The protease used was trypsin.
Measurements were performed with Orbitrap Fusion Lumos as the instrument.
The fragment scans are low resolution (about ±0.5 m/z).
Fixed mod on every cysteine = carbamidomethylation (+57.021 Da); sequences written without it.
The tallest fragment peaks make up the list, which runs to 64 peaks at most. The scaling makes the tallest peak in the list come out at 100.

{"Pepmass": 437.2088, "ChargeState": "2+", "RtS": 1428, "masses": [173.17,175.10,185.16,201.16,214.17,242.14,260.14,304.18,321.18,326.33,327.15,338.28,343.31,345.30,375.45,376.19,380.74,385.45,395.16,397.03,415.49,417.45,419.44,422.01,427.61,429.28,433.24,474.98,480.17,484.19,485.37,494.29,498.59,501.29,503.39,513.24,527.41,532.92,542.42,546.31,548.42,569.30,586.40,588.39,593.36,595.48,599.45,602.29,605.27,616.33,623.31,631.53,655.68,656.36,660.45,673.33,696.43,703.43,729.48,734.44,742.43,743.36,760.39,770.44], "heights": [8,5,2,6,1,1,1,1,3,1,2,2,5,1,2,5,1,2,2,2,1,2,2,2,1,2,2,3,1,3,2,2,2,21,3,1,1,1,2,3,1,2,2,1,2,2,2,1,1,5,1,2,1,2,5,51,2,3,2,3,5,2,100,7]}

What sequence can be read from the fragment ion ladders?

With a charge of 2+, the precursor at m/z 437.2088 amounts to 872.403 Da as a neutral molecule.

Take water plus a proton (19.018) as the start and read the y series from the C-terminus:
y1 175.10: +156.08 = R
y2 338.28: +163.18 = Y
y3 501.29: +163.01 = Y
y4 616.33: +115.04 = D
y5 673.33: +57.00 = G
y6 760.39: +87.06 = S
Delta (MH+ - last y): 113.02 = L/I

Answer: the peptide is LSGDYYR, with calculated mass 872.403 Da. Telling L from I takes more than these masses.

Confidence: firm
Peaks accounted for: y1 175.10, y2 338.28, y3 501.29, y4 616.33, y5 673.33, y6 760.39, b2 201.16, y2-NH3 321.18, y3-NH3 484.19, y5-NH3 656.36, y6-H2O 742.43, a2 173.17